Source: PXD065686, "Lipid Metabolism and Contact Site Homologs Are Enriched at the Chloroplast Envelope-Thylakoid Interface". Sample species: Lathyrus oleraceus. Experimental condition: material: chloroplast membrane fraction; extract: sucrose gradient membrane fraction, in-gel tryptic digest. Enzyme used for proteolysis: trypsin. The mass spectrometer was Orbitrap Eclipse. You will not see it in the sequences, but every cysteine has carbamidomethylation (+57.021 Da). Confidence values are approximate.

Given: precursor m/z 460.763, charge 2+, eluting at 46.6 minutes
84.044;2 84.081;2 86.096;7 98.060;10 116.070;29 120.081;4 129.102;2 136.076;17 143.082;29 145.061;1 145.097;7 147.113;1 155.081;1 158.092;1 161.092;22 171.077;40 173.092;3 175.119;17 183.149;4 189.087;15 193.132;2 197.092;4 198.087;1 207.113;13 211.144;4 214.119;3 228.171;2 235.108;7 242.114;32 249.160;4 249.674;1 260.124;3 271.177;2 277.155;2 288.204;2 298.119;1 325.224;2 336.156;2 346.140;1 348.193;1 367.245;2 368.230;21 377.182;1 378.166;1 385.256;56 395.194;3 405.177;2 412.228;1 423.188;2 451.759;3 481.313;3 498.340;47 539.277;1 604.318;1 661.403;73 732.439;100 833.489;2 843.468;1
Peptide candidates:
#1 STAYLPLR (0.99)
Elemental formula: C42H69N11O12; Calculated mass: 919.5127 Da; Cleavages seen: 7 of 7; Protein match: Small ribosomal subunit protein bS1c (KIW84_014467, A0A9D5BN94); Position in protein: 116-123; Protein's organism: Pisum sativum; Precursor neutral mass: 919.511 Da
Labelled peaks: [(175.119, "y1"), (288.204, "y2"), (385.256, "y3"), (498.340, "y4"), (249.674, "y4++"), (661.403, "y5"), (732.439, "y6"), (833.489, "y7"), (189.087, "b2"), (260.124, "b3"), (423.188, "b4"), (158.092, "y1-NH3"), (271.177, "y2-NH3"), (367.245, "y3-H2O"), (368.230, "y3-NH3"), (481.313, "y4-NH3"), (171.077, "b2-H2O"), (242.114, "b3-H2O"), (405.177, "b4-H2O"), (161.092, "a2"), (395.194, "a4"), (451.759, "p-H2O++"), (145.097, "internal TA-CO"), (155.081, "internal TA-H2O"), (173.092, "internal TA"), (183.149, "internal LP-CO"), (207.113, "internal AY-CO"), (211.144, "internal LP"), (235.108, "internal AY"), (249.160, "internal YL-CO"), (277.155, "internal YL"), (336.156, "internal TAY"), (348.193, "internal AYL"), (86.096, "imm(L/I)"), (136.076, "imm(Y)")]